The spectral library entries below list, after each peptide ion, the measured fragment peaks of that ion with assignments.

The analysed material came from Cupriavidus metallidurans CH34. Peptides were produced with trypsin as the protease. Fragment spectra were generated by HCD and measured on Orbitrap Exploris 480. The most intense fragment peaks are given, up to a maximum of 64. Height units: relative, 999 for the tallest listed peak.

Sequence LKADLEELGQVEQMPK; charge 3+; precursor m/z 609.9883
169.061 88
171.113 49 int LG
183.113 93
186.087 240 int GQ
201.123 64 int DL-CO
215.139 92 int LE-CO
226.155 146 y2-H2O+
229.119 103 int DL
240.098 67 int EQ-H2O
240.134 60
241.082 47 int EE-H2O
242.187 94 b2+
243.133 83 int LE
244.165 999 y2+
258.109 135 int EQ
259.093 77 int EE
285.154 45 int GQV
299.174 66
300.155 82 int ADL
335.692 36 b6++
354.165 42 int LEE-H2O
357.176 291 int QVE
371.136 39
372.177 73 int LEE
375.205 246 y3+
410.243 46 b4-H2O+
411.189 40
421.215 134 y7-H2O++
428.255 114 b4+
429.198 89 int ADLE
456.246 58
468.207 62
485.252 64 y4-H2O+
486.243 108 y4-NH3+
488.217 49 int VEQM
503.263 183 y4+
539.285 68
541.333 118 b5+
542.256 39
557.290 65
558.242 92
597.283 39
614.294 116 y5-H2O+
632.307 462 y5+
668.320 41
670.375 194 b6+
671.359 47
686.336 96
714.335 90
731.375 557 y6+
771.430 46
781.410 100 b7-H2O+
782.399 40 b7-NH3+
799.418 533 b7+
842.408 85 y7-NH3+
856.434 37
859.432 119 y7+
881.409 39
899.422 155 y8-NH3+
912.508 107 b8+
916.452 389 y8+
969.519 95 b9+
1029.546 60 y9+
1097.584 69 b10+
How sure: 99%

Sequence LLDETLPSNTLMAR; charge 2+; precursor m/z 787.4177
173.129 39
175.119 140 y1+
195.077 47
196.061 29
197.128 53 int TL-H2O
199.180 207 a2+
213.088 53
215.139 33 int TL
227.175 100 b2+
229.120 31 int LD
245.077 67 int DE
246.155 24 y2+
259.075 110
277.085 56
310.103 26
310.210 26
324.117 38
328.114 135 int DET-H2O
342.203 81 b3+
346.126 89 int DET
358.162 29 int LDE
359.238 31
388.117 102
406.128 35
441.200 127
445.229 30 y8++
459.209 40 int LDET
471.247 35 b4+
509.261 25
517.274 46
544.309 28
554.288 47 b5-H2O+
559.324 36
572.297 43 b5+
591.324 37 y5+
632.300 30
658.381 24
667.343 26
719.335 42
729.422 32
792.402 39 y7+
843.475 45
845.421 23
871.444 50 y8-H2O+
872.442 54 y8-NH3+
889.455 999 y8+
889.680 31
914.499 97
930.445 25
946.459 56
961.443 26
985.536 158
986.551 25
1002.308 26
1002.543 176 y9+
1003.529 89
1056.580 250
1103.589 127 y10+
1169.657 54
1232.625 82 y11+
1233.598 25
1298.710 70
1329.653 28 y12-H2O+
1347.659 192 y12+
How sure: 99%

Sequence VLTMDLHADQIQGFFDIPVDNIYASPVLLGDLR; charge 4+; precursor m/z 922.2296
263.102 87 int FD
288.203 850 y2+
310.213 95 int IPV
312.156 430 int PVD
314.208 108 b3+
333.156 67 int QGF
343.159 61 int DNI
357.175 146 int DQI
381.176 85
398.203 85
410.170 85 int FFD
426.197 565 int PVDN
427.194 147
441.774 101 y8++
460.250 230 y4+
467.192 162 int GFFD
494.259 77
511.286 192
539.282 380 int PVDNI
562.774 77 b10++
573.337 189 y5+
578.231 66
595.249 123
657.317 62
683.339 96 b12++
686.427 271 y6+
687.417 87
688.359 62
689.361 73
702.339 75
703.350 79 b13-NH3++
708.337 63
711.855 127 b13++
712.358 161 b13++ 13C
785.484 106 y7+
810.416 104 b7+
858.464 89
881.460 81 b8+
882.543 964 y8+
912.388 100
916.439 81 b16++
969.573 638 y9+
971.555 133
996.478 154 b9+
1013.509 66
1025.473 134
1040.609 748 y10+
1124.539 414 b10+
1153.531 151
1203.673 999 y11+
1210.589 65
1237.631 423 b11+
1316.757 72 y12+
1365.687 243 b12+
1422.703 122 b13+
1430.794 80 y13+
1545.833 130 y14+
1569.769 100 b14+
1741.944 110 y16+
1744.001 61
1831.877 172 b16+
1832.856 160
1833.883 70
1944.943 224 b17+
How sure: 99%

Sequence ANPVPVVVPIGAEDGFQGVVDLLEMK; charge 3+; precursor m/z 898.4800
186.087 723 b2+
197.128 759
200.139 342
201.123 144
207.113 155
211.144 194
224.102 125
228.133 475
235.109 135
255.145 122 a3+
256.145 162
268.167 135 int PIG
270.181 131
278.153 225 y2+
283.140 702 b3+
284.139 330
296.197 999 int VPV
299.174 123
318.145 136
339.202 150 int PIGA
341.219 163
354.214 366 a4+
371.172 141
382.208 367 b4+
389.182 198 y3-H2O+
393.250 166 int PVPV
395.265 388 int VPVV
407.193 181 y3+
418.240 277
468.249 188
520.280 184 y4+
583.270 130 int PIGAED
591.383 120 int PVPVVV
633.364 213 y5+
685.366 170
729.372 347
748.385 218 y6+
749.399 138
847.460 369 y7+
876.418 158
906.952 122
946.530 192 y8+
959.500 177 y18++
984.500 119
991.448 186
1003.540 387 y9+
1016.539 250
1090.519 194
1113.538 144
1116.582 133
1122.484 128
1129.639 289
1131.616 201 y10+
1144.513 122
1285.690 164
1286.712 120
1335.675 190 y12+
1413.774 288
1414.756 241
1450.720 177 y13+
1451.708 181
1457.740 445
1707.826 130 y16+
1917.970 217 y18+
How sure: 99%